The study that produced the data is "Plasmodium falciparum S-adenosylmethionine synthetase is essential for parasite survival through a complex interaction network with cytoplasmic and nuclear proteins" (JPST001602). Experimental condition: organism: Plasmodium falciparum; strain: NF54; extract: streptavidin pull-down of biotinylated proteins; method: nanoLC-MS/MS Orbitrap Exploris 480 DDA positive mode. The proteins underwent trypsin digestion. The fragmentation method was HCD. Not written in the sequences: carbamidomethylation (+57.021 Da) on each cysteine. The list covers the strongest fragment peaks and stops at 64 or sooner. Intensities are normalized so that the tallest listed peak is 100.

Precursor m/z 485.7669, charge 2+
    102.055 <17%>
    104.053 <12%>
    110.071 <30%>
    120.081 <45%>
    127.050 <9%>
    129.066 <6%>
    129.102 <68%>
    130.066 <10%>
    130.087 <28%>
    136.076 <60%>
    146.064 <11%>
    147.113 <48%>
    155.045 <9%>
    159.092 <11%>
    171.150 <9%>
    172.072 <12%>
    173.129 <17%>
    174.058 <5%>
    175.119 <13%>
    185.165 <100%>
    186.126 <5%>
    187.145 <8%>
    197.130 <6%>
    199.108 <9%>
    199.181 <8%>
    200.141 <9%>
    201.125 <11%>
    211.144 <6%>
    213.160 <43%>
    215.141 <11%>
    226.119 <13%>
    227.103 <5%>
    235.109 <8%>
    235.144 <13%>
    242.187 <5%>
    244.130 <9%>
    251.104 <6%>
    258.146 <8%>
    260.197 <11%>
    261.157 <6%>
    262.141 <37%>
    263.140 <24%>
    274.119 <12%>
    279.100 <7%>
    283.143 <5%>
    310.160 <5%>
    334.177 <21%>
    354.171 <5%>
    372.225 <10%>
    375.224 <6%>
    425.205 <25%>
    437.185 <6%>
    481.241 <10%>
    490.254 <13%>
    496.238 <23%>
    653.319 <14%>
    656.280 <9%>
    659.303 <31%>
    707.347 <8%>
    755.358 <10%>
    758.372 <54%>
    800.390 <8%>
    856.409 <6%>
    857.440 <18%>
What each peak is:
m/z 129.10: y1-H2O
m/z 130.09: y1-NH3
m/z 136.08: imm. Y
m/z 147.11: y1
m/z 185.17: a2
m/z 213.16: b2
m/z 235.11: internal YA
m/z 235.14: internal VY-CO
m/z 244.13: y2-H2O
m/z 251.10: internal YD-CO
m/z 262.14: y2
m/z 263.14: internal VY
m/z 279.10: internal YD
m/z 334.18: internal VYA
m/z 425.21: y3
m/z 496.24: y4
m/z 659.30: y5
m/z 758.37: y6
m/z 857.44: y7
Hits:
#1 IVVYAYDK (confidence 99%)
Mods: none; Chemical formula: C47H71N9O13; Theoretical neutral mass: 969.5171 Da; Precursor mass error: +2.2 ppm; Share of listed intensity explained: 57%; Bond coverage: 7 of 7; Precursor neutral mass: 969.519 Da; Residues whose order the peaks leave open: none